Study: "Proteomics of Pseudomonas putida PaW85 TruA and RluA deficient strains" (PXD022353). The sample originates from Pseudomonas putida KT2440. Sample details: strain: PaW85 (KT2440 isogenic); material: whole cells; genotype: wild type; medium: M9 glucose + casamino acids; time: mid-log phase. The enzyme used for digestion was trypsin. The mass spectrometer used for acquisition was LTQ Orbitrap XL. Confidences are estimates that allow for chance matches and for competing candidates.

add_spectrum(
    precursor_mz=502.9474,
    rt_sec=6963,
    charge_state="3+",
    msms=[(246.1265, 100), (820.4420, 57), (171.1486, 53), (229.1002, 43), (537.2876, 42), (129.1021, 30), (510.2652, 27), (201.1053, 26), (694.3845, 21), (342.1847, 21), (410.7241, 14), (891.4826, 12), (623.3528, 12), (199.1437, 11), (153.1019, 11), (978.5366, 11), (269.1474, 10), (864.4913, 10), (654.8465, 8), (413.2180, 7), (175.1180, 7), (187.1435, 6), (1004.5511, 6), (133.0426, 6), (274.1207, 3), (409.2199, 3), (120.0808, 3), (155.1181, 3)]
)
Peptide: VVSDKNGLALTFSR
Estimated probability: 0.99
Other possibilities: n/a
Formula: C66H111N19O21
Calculated monoisotopic mass: 1505.8202 Da
Precursor mass error: +0.1 ppm
Bonds covered: 8 of 13
Protein: 3-deoxy-manno-octulosonate cytidylyltransferase (kdsB, Q88LM7)
Residues: 147-160
Protein's organism: Pseudomonas putida
Residues the ladder does not order: S3-K5, G7-L8, F12-S13
Matched peaks: 120.08 is imm(F), 171.15 is a2, 175.12 is y1, 199.14 is b2, 409.22 is y3, 510.27 is y4, 623.35 is y5, 654.85 is y12²⁺, 694.38 is y6, 864.49 is y8, 978.54 is y9